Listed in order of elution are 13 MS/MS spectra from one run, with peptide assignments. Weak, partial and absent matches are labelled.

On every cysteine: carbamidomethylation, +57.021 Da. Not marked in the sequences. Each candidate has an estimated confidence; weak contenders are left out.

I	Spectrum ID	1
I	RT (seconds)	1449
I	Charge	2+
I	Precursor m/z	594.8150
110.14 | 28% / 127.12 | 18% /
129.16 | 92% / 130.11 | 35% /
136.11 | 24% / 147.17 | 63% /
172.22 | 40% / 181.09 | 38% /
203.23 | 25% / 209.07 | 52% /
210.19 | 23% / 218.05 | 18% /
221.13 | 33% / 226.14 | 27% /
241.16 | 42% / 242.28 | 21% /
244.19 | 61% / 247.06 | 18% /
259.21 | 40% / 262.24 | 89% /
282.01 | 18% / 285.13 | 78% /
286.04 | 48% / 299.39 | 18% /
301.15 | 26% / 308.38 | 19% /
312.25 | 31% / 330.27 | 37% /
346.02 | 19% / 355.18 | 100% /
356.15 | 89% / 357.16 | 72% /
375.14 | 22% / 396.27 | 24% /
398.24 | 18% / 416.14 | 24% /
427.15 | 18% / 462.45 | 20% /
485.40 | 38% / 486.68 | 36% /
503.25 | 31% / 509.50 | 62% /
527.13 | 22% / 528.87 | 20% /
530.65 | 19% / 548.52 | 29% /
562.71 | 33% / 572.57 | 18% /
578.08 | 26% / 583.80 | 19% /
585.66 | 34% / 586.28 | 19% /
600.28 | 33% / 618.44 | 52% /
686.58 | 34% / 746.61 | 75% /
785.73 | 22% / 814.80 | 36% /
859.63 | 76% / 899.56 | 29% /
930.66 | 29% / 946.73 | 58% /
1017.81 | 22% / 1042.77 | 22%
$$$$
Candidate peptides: {"GNSALKDQIDK": "99%"}
Intensity explained: 36%; Cleavages seen: 8 of 10
Fragment assignments:
- 129.16: y1-H2O
- 147.17: y1
- 172.22: b2
- 241.16: b3-H2O
- 259.21: b3
- 262.24: y2
- 312.25: b4-H2O
- 330.27: b4
- 509.50: y9++
- 585.66: p-H2O++
- 618.44: y5
- 686.58: b7
- 746.61: y6
- 859.63: y7
- 930.66: y8
- 1017.81: y9
- 1042.77: b10

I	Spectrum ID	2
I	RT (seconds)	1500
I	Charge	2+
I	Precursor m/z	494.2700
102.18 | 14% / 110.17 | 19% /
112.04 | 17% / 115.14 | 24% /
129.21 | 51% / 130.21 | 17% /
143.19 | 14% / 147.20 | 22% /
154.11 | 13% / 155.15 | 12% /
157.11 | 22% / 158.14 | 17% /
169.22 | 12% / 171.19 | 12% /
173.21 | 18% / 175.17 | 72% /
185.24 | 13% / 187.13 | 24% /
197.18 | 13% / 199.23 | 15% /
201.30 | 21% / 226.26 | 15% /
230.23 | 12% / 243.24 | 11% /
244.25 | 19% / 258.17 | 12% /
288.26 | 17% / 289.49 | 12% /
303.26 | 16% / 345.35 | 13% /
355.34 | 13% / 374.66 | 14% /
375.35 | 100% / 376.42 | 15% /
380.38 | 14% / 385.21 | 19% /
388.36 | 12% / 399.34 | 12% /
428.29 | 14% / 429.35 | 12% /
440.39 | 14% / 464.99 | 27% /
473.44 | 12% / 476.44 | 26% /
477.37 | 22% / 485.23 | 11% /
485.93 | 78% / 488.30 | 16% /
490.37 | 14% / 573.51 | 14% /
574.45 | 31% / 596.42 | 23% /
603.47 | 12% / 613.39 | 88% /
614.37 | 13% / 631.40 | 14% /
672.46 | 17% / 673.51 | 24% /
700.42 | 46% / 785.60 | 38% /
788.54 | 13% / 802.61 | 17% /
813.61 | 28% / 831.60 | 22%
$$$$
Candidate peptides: {"RNNLDSLR": "99%"}
Intensity explained: 34%; Cleavages seen: 6 of 7
Fragment assignments:
- 129.21: a1
- 175.17: y1
- 243.24: a2
- 288.26: y2
- 375.35: y3
- 376.42: y3 isotope
- 385.21: b3
- 490.37: y4
- 603.47: y5
- 613.39: b5
- 614.37: b5 isotope
- 700.42: b6
- 831.60: y7

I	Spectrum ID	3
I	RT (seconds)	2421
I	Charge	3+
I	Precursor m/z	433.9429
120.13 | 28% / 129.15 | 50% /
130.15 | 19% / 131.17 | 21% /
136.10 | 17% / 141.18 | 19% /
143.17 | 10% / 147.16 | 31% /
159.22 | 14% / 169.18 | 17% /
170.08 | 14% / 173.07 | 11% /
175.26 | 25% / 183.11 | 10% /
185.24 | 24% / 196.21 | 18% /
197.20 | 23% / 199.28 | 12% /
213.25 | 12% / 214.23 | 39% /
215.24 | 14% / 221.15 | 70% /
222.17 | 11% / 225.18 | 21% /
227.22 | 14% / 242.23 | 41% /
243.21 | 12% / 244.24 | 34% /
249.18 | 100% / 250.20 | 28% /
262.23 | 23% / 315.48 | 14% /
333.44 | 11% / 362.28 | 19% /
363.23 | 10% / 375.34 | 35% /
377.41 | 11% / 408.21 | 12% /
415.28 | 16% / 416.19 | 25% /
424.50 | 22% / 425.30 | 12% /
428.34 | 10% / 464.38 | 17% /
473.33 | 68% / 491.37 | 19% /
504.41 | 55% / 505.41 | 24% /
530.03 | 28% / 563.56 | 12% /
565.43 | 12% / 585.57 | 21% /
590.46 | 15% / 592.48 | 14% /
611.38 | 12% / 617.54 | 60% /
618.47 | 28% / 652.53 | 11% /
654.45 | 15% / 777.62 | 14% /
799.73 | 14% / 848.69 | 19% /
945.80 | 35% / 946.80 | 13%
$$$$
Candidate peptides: {"IQIPAGKKVAFK": "99%"}
Intensity explained: 29%; Cleavages seen: 7 of 11
Fragment assignments:
- 120.13: F immonium
- 129.15: y1-H2O
- 147.16: y1
- 214.23: a2
- 225.18: b2-NH3
- 242.23: b2
- 428.34: p-H2O+++
- 464.38: y4
- 473.33: y9++
- 530.03: y10++
- 592.48: y5
- 777.62: y7
- 848.69: y8
- 945.80: y9
- 946.80: y9 isotope

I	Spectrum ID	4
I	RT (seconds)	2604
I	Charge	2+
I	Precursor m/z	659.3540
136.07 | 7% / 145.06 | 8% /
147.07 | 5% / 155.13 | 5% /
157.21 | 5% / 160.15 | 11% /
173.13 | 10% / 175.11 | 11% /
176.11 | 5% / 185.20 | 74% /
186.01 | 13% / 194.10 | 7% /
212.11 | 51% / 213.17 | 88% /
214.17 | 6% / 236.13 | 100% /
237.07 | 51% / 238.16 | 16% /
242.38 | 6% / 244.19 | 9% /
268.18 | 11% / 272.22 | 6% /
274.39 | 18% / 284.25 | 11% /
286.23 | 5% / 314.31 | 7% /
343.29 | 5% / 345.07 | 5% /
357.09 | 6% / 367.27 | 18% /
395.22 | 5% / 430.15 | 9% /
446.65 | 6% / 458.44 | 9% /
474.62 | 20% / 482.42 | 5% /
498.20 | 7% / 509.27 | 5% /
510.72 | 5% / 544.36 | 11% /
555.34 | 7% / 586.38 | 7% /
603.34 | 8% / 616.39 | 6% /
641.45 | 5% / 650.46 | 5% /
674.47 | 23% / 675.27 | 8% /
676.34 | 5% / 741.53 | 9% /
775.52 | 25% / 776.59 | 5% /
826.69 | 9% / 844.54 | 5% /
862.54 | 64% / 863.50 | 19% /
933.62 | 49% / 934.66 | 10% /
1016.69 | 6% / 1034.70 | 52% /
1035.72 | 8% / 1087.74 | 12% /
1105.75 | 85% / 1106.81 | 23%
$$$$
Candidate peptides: {"QEVKTSNGVVEK": "45%"}
Fragment assignments:
- 147.07: y1
- 650.46: p-H2O++
- 844.54: b8

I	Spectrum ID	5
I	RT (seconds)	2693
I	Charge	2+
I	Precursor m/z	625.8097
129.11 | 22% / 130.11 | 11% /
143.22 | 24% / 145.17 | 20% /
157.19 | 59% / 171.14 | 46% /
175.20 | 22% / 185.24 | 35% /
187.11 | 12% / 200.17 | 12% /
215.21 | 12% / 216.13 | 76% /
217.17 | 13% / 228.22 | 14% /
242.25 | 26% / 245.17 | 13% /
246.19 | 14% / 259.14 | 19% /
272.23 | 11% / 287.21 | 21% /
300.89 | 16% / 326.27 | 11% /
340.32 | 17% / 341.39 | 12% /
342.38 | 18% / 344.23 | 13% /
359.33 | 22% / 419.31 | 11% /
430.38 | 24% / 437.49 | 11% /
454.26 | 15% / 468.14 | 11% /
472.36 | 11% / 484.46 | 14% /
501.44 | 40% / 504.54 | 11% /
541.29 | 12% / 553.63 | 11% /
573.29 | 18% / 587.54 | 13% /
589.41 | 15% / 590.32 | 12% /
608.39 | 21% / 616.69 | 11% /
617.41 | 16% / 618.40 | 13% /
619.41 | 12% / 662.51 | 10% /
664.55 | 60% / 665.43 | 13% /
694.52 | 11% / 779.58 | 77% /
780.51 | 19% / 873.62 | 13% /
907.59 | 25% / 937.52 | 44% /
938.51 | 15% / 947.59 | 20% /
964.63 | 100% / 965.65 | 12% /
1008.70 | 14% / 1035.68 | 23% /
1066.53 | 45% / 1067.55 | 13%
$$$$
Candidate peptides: {"SGAAGQDYAALAR": "99%"}
Intensity explained: 51%; Cleavages seen: 11 of 12
Fragment assignments:
- 145.17: b2
- 157.19: y1-H2O
- 175.20: y1
- 216.13: b3
- 228.22: y2-H2O
- 246.19: y2
- 287.21: b4
- 326.27: b5-H2O
- 344.23: b5
- 359.33: y3
- 430.38: y4
- 454.26: b6-H2O or y8++
- 472.36: b6
- 501.44: y5
- 664.55: y6
- 665.43: y6 isotope
- 779.58: y7
- 780.51: y7 isotope
- 907.59: y8
- 947.59: y9-NH3
- 964.63: y9
- 965.65: y9 isotope
- 1035.68: y10

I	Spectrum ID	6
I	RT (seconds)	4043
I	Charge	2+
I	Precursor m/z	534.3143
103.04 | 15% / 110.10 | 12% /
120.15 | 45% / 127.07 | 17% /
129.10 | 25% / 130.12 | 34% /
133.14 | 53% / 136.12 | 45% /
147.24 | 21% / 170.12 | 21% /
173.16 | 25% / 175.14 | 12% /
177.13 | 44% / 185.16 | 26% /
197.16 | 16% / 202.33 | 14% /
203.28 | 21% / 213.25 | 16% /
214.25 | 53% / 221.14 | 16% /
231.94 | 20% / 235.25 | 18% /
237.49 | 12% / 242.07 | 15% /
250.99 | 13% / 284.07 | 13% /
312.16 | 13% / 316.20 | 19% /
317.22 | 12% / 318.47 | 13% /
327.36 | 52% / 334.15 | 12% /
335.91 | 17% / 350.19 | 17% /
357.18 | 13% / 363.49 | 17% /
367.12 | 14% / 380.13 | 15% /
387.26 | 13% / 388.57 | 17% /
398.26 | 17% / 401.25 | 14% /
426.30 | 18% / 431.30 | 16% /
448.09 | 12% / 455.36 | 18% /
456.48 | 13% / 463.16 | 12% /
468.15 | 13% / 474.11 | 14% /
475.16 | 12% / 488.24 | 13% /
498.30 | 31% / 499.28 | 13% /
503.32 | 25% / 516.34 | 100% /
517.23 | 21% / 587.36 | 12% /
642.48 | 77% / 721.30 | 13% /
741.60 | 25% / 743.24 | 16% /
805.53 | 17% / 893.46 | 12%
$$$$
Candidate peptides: {"VNLVPALEGR": "99%"}
Intensity explained: 19%; Cleavages seen: 4 of 9
Fragment assignments:
- 175.14: y1
- 197.16: b2-NH3
- 214.25: b2
- 327.36: b3
- 426.30: b4
- 642.48: y6
- 741.60: y7
- 893.46: b9

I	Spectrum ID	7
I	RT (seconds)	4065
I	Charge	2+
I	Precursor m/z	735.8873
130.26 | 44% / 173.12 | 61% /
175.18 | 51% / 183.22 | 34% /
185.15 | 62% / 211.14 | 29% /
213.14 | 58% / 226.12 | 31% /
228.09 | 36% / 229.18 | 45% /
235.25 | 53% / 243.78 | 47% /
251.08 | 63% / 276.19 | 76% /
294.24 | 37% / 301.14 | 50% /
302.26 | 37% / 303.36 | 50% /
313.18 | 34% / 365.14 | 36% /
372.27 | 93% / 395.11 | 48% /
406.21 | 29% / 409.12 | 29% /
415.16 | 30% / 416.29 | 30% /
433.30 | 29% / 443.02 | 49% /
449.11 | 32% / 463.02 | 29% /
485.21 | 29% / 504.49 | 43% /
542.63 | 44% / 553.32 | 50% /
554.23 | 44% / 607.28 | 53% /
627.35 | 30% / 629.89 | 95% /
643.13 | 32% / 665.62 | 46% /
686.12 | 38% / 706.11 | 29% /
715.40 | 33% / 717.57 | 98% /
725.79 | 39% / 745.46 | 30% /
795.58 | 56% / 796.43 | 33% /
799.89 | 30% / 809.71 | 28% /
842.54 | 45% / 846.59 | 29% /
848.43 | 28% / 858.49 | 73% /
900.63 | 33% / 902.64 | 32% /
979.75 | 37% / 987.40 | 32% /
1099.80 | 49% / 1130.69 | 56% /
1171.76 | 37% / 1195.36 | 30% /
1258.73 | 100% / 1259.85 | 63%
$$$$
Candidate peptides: {"LVGADDYALHLAGR": "99%"}
Intensity explained: 23%; Cleavages seen: 7 of 13
Fragment assignments:
- 175.18: y1
- 185.15: a2
- 213.14: b2
- 303.36: y3
- 416.29: y4
- 553.32: y5
- 629.89: y12++
- 900.63: y8
- 1130.69: y10
- 1258.73: y12
- 1259.85: y12 isotope

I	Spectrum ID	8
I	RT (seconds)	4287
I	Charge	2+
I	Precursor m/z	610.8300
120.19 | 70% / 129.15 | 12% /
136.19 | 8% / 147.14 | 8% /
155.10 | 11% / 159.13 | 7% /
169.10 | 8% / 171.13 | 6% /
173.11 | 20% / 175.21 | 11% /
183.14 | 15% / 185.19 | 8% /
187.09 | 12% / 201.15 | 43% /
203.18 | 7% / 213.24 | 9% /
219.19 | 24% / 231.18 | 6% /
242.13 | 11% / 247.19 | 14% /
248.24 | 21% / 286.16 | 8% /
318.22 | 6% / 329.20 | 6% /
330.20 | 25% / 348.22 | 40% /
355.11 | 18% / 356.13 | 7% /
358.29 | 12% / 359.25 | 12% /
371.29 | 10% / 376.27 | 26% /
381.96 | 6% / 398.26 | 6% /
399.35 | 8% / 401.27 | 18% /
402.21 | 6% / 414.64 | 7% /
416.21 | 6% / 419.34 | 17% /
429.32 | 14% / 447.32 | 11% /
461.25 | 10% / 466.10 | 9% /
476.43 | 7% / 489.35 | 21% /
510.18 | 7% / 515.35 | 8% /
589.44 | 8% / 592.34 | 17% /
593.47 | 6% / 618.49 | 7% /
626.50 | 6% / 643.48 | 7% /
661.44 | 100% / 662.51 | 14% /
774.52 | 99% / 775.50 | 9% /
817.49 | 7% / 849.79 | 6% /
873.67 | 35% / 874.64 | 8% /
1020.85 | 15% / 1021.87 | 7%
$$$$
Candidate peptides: {"EAFVLGDIQTK": "99%"}
Intensity explained: 64%; Cleavages seen: 8 of 10
Fragment assignments:
- 120.19: F immonium
- 129.15: y1-H2O
- 147.14: y1
- 173.11: a2
- 183.14: b2-H2O
- 201.15: b2
- 231.18: y2-NH3
- 248.24: y2
- 330.20: b3-H2O
- 348.22: b3
- 358.29: y3-H2O
- 376.27: y3
- 419.34: a4
- 429.32: b4-H2O
- 447.32: b4
- 489.35: y4
- 589.44: a6
- 643.48: y6-H2O
- 661.44: y6
- 662.51: y6 isotope
- 774.52: y7
- 775.50: y7 isotope
- 817.49: a8
- 873.67: y8
- 874.64: y8 isotope

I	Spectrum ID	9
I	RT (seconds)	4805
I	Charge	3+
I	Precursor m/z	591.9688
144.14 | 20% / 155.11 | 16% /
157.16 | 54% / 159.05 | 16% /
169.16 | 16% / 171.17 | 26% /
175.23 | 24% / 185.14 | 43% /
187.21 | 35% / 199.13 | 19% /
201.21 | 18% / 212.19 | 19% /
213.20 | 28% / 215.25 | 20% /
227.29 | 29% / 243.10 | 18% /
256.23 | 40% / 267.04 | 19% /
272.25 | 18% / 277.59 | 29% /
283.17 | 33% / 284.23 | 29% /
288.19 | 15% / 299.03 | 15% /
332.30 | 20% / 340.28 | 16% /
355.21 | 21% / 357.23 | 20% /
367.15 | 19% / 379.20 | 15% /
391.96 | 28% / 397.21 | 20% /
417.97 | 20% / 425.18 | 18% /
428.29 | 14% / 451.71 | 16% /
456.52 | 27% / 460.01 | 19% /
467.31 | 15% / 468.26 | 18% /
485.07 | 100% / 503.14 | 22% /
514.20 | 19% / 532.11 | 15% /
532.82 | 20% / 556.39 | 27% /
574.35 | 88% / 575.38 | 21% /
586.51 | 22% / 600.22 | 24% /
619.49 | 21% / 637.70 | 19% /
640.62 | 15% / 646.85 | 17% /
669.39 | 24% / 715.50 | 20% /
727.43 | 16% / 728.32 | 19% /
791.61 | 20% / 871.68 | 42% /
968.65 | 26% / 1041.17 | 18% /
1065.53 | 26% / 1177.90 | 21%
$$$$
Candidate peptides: {"SPEPWLGPQLDEHLR": "99%"}
Intensity explained: 18%; Cleavages seen: 7 of 14
Fragment assignments:
- 157.16: a2 or y1-H2O
- 159.05: W immonium
- 175.23: y1
- 185.14: b2
- 213.20: y3++
- 288.19: y2
- 391.96: y6++
- 425.18: y3
- 532.82: y9++
- 669.39: y5
- 791.61: b14-H2O++

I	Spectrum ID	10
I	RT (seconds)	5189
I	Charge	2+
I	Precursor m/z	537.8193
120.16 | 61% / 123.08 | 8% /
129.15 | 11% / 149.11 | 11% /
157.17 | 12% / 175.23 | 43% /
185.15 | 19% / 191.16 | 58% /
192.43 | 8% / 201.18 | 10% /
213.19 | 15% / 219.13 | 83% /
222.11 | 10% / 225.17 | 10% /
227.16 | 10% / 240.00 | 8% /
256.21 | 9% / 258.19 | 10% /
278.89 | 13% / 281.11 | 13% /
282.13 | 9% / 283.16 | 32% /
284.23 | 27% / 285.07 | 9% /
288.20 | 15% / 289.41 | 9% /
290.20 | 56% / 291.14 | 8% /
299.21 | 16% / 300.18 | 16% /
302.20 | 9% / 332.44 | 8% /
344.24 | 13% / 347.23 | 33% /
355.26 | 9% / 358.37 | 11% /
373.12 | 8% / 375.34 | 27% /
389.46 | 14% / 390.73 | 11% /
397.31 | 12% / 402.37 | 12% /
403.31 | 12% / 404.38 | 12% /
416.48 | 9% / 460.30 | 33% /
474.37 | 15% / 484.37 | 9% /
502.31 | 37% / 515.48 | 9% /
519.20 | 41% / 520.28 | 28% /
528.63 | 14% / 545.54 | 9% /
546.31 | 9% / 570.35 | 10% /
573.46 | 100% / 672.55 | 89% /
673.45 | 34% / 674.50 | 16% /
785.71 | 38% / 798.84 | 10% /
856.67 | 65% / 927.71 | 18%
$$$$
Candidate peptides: {"FAALVILGDR": "99%"}
Intensity explained: 54%; Cleavages seen: 9 of 9
Fragment assignments:
- 157.17: y1-H2O
- 175.23: y1
- 191.16: a2
- 201.18: b2-H2O
- 219.13: b2
- 290.20: y2
- 347.23: y3
- 375.34: a4
- 403.31: b4
- 460.30: y4
- 484.37: b5-H2O
- 502.31: b5
- 573.46: y5
- 672.55: y6
- 673.45: y6 isotope
- 785.71: y7
- 856.67: y8
- 927.71: y9

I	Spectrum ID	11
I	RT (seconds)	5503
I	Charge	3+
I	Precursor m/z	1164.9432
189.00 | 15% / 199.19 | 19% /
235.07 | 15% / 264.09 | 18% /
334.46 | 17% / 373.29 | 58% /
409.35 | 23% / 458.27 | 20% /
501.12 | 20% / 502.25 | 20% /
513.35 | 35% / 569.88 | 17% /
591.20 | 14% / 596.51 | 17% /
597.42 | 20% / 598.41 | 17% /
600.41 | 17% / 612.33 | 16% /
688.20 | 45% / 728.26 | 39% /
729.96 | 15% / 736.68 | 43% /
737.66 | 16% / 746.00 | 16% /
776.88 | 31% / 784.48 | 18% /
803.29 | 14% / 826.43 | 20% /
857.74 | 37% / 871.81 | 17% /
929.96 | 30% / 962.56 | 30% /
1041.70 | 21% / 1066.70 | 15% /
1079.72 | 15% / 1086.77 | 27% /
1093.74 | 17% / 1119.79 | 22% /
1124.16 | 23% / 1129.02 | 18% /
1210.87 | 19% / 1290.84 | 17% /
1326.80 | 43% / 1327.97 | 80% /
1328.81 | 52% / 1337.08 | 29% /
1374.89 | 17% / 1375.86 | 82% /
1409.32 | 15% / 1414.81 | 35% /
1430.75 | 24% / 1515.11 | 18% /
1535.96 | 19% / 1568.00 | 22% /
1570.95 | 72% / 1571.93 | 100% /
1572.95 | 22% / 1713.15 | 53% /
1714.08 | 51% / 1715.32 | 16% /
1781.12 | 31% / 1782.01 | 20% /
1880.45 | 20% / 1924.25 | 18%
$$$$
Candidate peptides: {"VFNAAGQM(ox)THLSTPVPLPTTSPTSLNLTVQPTR": "90%"}
Intensity explained: 29%; Cleavages seen: 10 of 32
Fragment assignments:
- 373.29: y3
- 600.41: y5
- 688.20: b13++
- 736.68: b14++
- 1041.70: y9
- 1210.87: y23++
- 1326.80: y12
- 1374.89: b13
- 1515.11: y14
- 1570.95: b15
- 1713.15: y16
- 1714.08: y16 isotope
- 1781.12: b17
- 1782.01: b17 isotope

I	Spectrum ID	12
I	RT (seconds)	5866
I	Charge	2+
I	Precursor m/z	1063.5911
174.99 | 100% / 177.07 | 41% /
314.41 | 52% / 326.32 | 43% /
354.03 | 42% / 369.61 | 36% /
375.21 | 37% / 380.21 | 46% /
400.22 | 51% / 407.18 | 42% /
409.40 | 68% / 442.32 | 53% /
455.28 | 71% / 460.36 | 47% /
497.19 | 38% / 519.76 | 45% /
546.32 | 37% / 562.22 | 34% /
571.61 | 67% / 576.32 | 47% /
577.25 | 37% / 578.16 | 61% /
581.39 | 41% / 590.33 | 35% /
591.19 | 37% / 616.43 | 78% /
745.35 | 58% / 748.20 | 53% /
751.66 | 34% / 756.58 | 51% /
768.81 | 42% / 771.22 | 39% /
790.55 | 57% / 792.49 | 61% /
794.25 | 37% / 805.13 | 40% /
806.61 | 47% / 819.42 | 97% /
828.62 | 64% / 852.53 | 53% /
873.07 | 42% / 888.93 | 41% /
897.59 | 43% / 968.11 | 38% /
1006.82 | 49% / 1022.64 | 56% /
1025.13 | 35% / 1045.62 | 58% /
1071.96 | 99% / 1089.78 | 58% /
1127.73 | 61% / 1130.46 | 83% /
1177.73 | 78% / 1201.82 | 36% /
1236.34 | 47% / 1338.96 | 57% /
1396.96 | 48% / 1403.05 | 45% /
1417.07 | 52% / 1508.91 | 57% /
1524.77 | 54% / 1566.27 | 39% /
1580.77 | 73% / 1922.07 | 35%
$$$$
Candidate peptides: {"LVLAALESKPEWVETELAK": "90%"}
Intensity explained: 7%; Cleavages seen: 5 of 18
Fragment assignments:
- 326.32: b3
- 460.36: y4
- 581.39: b6
- 1022.64: b10
- 1201.82: y10

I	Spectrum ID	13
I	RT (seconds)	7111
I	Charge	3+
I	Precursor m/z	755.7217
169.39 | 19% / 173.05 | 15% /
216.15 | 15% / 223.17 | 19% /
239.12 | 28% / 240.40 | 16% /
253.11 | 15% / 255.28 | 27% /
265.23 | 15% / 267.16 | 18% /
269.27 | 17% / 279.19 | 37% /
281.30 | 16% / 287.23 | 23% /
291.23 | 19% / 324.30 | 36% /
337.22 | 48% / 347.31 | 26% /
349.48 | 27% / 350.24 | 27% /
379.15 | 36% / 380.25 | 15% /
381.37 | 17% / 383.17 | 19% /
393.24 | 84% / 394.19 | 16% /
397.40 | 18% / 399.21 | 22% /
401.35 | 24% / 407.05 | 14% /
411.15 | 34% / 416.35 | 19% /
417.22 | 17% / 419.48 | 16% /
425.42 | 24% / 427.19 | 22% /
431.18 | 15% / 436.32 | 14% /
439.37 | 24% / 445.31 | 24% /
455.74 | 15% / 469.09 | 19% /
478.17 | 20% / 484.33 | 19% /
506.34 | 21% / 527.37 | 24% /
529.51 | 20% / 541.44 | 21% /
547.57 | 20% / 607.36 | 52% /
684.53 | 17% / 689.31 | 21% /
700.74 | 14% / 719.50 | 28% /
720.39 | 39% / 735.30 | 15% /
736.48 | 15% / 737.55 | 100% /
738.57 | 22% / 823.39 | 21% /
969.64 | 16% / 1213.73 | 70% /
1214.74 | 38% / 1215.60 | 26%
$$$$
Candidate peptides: {"(pyro)-QIVSINTSLIPFLEHDDANR": "90%"}
Intensity explained: 25%; Cleavages seen: 5 of 19
Fragment assignments:
- 324.30: b3
- 393.24: b4-H2O
- 394.19: b4-H2O isotope
- 411.15: b4
- 506.34: b5-H2O
- 607.36: y10++
- 720.39: y12++
- 969.64: y8
- 1213.73: y10
- 1214.74: y10 isotope

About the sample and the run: Digested with trypsin. Ions fragmented via HCD. The fragment scans are low resolution (about ±0.5 m/z).